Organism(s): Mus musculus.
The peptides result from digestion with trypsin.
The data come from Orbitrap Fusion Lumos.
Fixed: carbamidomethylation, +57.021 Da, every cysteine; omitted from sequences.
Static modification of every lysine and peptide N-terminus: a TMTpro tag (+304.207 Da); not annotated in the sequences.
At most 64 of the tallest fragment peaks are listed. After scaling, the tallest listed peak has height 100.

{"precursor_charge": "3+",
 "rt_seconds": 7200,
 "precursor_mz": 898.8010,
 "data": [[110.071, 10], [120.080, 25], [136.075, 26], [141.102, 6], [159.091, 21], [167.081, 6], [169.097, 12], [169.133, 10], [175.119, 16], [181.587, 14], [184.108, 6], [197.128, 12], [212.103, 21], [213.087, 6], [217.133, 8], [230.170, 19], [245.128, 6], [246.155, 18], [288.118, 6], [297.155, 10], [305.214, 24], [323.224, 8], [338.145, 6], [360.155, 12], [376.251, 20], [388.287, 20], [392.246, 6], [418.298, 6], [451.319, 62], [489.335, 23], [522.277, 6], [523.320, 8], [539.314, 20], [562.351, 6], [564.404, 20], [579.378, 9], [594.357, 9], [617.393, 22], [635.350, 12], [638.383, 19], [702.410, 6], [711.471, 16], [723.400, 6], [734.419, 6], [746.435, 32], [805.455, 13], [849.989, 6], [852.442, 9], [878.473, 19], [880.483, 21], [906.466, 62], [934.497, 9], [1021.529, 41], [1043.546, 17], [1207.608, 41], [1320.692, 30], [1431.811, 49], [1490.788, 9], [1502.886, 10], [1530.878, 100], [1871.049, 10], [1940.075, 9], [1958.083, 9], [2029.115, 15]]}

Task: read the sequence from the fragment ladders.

Precursor: m/z 898.8010; charge: 3+; neutral mass: 2693.381 Da.

Stepping through the y ions from the C-terminus, beginning from water plus a proton (19.018):
y1 175.119: +156.101 = R
y2 246.155: +71.036 = A
y ion 635.350: +389.195 = a gap of unknown composition
y ion 734.419: +99.069 = V
y ion 805.455: +71.036 = A
y ion 934.497: +129.042 = E
y ion 1021.529: +87.032 = S
y ion 1207.608: +186.079 = W
y ion 1320.692: +113.084 = L/I
y ion 1490.788: +170.096 = maybe A + V, or G + L/I; order not shown
What is left from the last y ion to MH+: 1203.60 = a gap of unknown composition

The b ions, taken from the N-terminus, build up from a proton (1.007):
b1 376.251: +375.244 = A with the terminal +304.21
b2 489.335: +113.084 = L/I
b3 617.393: +128.058 = Q
b4 746.435: +129.042 = E
b5 906.466: +160.031 = C(+57.02)

From b 906.466, y 1490.788 and the neutral mass: 298.14 = a gap of unknown composition

Together the steps give ALQEC[298.14][170.096]LWSEAV[389.195]AR, with each open stretch written as its mass. I and L are not distinguished.

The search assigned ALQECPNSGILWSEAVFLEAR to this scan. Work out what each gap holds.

The gap of 298.14 is PNS, calculated 298.128.
The gap of 170.096 is GI, calculated 170.106.
The gap of 389.195 is FLE, calculated 389.195.
Calculated mass 2693.381 Da; observed 2693.381 Da.

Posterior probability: 99%
Fragment matches: 175.119 (y1); 246.155 (y2); 635.350 (y5); 734.419 (y6); 805.455 (y7); 934.497 (y8); 1021.529 (y9); 1207.608 (y10); 1320.692 (y11); 1490.788 (y13); 376.251 (b1); 489.335 (b2); 617.393 (b3); 746.435 (b4); 906.466 (b5); 878.473 (a5); 288.118 (int SEA); 120.080 (Imm-F); 159.091 (Imm-W); 305.214 (tag ion)